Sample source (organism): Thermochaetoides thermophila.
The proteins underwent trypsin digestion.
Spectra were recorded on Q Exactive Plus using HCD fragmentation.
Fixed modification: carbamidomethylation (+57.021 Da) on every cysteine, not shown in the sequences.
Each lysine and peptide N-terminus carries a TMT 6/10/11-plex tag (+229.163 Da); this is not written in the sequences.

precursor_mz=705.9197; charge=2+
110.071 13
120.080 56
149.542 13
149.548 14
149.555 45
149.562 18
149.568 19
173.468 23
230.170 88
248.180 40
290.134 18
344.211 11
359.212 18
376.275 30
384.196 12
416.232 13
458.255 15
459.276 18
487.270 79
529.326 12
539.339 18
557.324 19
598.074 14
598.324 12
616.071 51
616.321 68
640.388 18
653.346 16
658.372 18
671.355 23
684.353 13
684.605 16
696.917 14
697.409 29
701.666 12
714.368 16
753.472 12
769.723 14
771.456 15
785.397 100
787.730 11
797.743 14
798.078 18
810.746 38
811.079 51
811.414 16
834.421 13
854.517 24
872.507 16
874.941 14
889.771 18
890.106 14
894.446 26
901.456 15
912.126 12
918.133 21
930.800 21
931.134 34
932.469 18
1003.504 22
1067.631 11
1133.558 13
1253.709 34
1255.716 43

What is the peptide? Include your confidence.
NNVTLTYK
Confidence: confident

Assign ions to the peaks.
230.170 [whole tag], 376.275 [y1], 697.409 [p-NH3++], 854.517 [y5], 557.324 [b3], 640.388 [y3], 539.339 [y2], 658.372 [b4], 872.507 [b6], 458.255 [b2], 771.456 [b5], 696.917 [p-H2O++], 529.326 [a3], 753.472 [y4], 344.211 [b1], 1067.631 [y7]